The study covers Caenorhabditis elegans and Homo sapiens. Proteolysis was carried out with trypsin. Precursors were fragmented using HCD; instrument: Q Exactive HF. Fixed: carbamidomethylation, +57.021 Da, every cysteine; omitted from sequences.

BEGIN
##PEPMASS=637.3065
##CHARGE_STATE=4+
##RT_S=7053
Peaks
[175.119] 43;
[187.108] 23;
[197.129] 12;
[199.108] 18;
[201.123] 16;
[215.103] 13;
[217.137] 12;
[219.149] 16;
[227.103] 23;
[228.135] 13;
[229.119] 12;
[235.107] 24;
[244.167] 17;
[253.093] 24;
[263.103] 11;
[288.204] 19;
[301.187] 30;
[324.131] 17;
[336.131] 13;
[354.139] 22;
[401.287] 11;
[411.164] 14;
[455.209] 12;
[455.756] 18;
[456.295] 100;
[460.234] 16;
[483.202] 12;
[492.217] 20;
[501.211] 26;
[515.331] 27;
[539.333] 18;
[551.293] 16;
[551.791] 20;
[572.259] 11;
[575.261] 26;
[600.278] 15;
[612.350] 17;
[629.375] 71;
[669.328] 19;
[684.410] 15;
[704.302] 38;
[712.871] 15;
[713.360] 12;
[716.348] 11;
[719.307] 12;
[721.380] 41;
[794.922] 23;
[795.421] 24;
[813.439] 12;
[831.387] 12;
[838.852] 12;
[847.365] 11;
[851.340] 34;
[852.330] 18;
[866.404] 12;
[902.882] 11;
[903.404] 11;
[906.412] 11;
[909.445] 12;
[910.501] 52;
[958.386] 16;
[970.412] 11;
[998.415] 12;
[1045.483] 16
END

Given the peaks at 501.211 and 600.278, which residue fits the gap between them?
The spacing of 99.067 matches valine (V), whose residue mass is 99.068.

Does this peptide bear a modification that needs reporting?
Yes, modified as follows: deamidation on N2.

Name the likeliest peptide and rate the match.
- TN[+0.9840]HFVEGGDFGNREDQINNLLR 95%

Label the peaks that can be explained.
175.12 = y(1), 288.20 = y(2), 401.29 = y(3), 515.33 = y(4), 629.38 = y(5), 721.38 = y(12)++, 794.92 = y(13)++, 909.45 = y(16)++, 354.14 = b(3), 501.21 = b(4), 600.28 = b(5), 958.39 = b(9), 838.85 = b(15)++, 902.88 = b(16)++, 612.35 = y(5)-NH3, 712.87 = y(12)-NH3++, 336.13 = b(3)-H2O, 483.20 = b(4)-H2O, 795.42 = y(13)++ isotope

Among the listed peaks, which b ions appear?
b3, b4, b5, b9, b15 and b16.

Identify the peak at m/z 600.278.
The peak at m/z 600.278 comes from b(5), that is, the first 5 residues (TNHFV), charge 1+.

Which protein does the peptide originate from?
Large ribosomal subunit protein uL30 (rpl-7, O01802, Caenorhabditis elegans), residues 220 to 241.